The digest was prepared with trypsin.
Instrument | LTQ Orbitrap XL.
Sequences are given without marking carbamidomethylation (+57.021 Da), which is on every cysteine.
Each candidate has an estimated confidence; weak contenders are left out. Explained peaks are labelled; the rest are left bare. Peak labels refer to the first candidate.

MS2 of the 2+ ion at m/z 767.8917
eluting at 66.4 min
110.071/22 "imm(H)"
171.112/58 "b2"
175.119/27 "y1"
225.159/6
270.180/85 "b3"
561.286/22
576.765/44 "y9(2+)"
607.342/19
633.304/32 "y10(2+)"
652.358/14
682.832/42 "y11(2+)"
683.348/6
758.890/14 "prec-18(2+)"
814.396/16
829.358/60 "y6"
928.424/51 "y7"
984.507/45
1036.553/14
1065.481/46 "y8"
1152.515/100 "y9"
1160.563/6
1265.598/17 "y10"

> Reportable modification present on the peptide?
No modifications to list.

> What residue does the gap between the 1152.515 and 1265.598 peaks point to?
Here the gap is 113.083, a match for leucine or isoleucine (L/I) with its residue mass of 113.084.

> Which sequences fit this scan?
#1 VAVISHVQEMHER - secure

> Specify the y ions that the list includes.
y1, y6, y7, y8, y9, y10 and y11.

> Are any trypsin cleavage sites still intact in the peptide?
Missed cleavages: none.

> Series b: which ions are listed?
b2 and b3.

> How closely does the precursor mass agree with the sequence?
The deviation from the calculated m/z of 767.8934 is -2.2 ppm.